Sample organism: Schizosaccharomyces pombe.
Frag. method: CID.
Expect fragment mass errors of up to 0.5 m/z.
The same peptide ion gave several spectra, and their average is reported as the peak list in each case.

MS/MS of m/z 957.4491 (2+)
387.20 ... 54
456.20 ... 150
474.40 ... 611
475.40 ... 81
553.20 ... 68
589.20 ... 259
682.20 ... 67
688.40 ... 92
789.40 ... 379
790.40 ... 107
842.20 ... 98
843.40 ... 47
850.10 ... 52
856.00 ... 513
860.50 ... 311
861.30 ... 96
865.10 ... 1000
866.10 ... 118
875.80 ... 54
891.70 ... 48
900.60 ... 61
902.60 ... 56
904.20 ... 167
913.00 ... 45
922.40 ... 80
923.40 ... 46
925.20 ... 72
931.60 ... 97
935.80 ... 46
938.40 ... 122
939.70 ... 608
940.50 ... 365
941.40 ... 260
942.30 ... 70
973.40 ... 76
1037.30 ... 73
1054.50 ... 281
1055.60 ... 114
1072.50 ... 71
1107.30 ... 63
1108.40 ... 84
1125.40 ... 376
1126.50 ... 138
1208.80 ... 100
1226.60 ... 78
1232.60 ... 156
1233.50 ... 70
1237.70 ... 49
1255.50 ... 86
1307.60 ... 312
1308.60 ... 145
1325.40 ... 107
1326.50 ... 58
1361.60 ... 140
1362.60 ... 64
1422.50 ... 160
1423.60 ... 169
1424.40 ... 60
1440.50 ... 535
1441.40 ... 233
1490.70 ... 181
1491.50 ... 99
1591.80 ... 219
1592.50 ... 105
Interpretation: NAHTEEC[Carbamidomethyl]VLATVDPTEK [0.99]
Modified residues: carbamidomethylation on C7
Chemical formula: C79H128N22O31S
Cleavages seen: 13 of 16
Organism: Schizosaccharomyces pombe
Residues the ladder does not order: P14-K17
Fragment assignments: y4-H2O 456.20; y4 474.40; y4 13C 475.40; b5 553.20; y5 589.20; b6 682.20; y6 688.40; y7 789.40; y7 13C 790.40; b7 842.20; y15-H2O++ 856.00; y8 860.50; y15++ 865.10; y16++ 900.60; y9 973.40; b9-NH3 1037.30; b9 1054.50; b9 13C 1055.60; y10 1072.50; b10-H2O 1107.30; b10-NH3 1108.40; b10 1125.40; b10 13C 1126.50; b11 1226.60; y11 1232.60; y11 13C 1233.50; b12-H2O 1307.60; b12 1325.40; b12 13C 1326.50; y12 1361.60; y12 13C 1362.60; b13-H2O 1422.50; b13-NH3 1423.60; b13-NH3 13C 1424.40; b13 1440.50; b13 13C 1441.40; y13 1490.70; y13 13C 1491.50; y14 1591.80